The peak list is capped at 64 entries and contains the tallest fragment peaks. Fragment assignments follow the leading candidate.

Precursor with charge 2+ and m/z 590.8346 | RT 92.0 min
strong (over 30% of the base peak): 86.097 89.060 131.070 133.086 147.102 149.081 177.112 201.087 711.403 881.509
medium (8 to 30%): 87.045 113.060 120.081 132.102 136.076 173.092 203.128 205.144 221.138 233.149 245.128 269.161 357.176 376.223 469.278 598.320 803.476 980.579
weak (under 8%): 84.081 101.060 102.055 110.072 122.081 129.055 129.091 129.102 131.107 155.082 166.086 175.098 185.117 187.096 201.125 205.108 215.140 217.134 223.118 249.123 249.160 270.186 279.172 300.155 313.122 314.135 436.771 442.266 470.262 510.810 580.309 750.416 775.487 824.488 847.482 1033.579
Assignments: 132.102: y1, 269.161: y2, 469.278: y4, 598.320: y5, 711.403: y6, 824.488: y7, 881.509: y8, 980.579: y9, 201.087: b2, 300.155: b3, 357.176: b4, 470.262: b5, 580.309: y5-H2O, 173.092: a2, 442.266: a5, 86.097: imm L/I, 102.055: imm E, 110.072: imm H
ID: AEVGIIESIHL
Conf.: 99%
Modifications: none | Elemental formula: C53H89N13O17 | Matched intensity: 34% | Bonds covered: 8 of 10 | From protein: Structural maintenance of chromosomes protein 6 (SMC6, Q96SB8) | Residues: 43-53 | Species: Homo sapiens | Neutral mass: 1179.655 Da | Residues whose order the peaks leave open: A1-E2, S8-I9

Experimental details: The sample material stems from Homo sapiens. The study asks how the aminopeptidase ERAP2 shapes the peptide repertoire presented by HLA-B*40:02, an MHC class I allele linked to ankylosing spondylitis. HLA-B*40:02-bound peptides from wild-type and CRISPR ERAP2-knockout C1R-B*40:02 transfectant cells were compared by label-free quantitative LC-MS/MS, with three independent preparations per cell line. Sample details: strain: HMy2.C1R transfected with HLA-B*40:02; material: B lymphoblastoid cells; extract: HLA class I-bound peptides (W6/32 immunoaffinity, acid elution). No protease digestion was performed before the peptides were measured. Recorded with HCD fragmentation (instrument: Q Exactive).